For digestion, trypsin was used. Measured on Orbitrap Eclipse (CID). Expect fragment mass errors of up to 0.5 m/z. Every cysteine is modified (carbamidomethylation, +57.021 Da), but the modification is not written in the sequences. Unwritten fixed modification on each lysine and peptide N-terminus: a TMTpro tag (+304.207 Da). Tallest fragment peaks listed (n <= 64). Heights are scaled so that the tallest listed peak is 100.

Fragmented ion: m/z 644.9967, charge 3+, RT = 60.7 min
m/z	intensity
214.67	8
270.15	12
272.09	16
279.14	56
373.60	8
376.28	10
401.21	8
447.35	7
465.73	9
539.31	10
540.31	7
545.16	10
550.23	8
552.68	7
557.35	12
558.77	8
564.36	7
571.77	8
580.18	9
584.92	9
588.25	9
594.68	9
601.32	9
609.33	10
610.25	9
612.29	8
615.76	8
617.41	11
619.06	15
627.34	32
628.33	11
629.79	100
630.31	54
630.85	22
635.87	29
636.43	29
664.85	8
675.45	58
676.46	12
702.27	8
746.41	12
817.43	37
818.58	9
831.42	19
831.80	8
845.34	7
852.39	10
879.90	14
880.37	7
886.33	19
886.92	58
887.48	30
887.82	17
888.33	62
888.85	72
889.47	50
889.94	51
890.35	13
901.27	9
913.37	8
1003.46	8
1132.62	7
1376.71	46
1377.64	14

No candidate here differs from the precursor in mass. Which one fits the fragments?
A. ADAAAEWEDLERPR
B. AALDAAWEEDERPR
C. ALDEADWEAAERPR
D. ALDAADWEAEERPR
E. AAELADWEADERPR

B
The number of matched b and y ions is 9 for A, 19 for B, 10 for C, 14 for D and 9 for E.

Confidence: 0.99
Ions assigned: 629.79 [y(10)++]; 675.45 [b(4)+]; 279.14 [y(4)++]; 1376.71 [b(10)+]; 817.43 [b(6)+]; 831.42 [b(12)++]; 272.09 [y(2)+]; 1377.64 [b(10)+ 13C]; 879.90 [b(13)++]; 676.46 [b(4)+ 13C]; 746.41 [b(5)+]; 557.35 [y(4)+]; 539.31 [y(4)-H2O+]; 376.28 [b(1)+]; 594.68 [y(9)++]; 818.58 [b(6)+ 13C]; 465.73 [y(7)++]; 558.77 [y(8)++]; 1003.46 [b(7)+]; 401.21 [y(6)++]; 913.37 [y(7)-NH3+]; 214.67 [y(3)++]; 1132.62 [b(8)+]; 447.35 [b(2)+]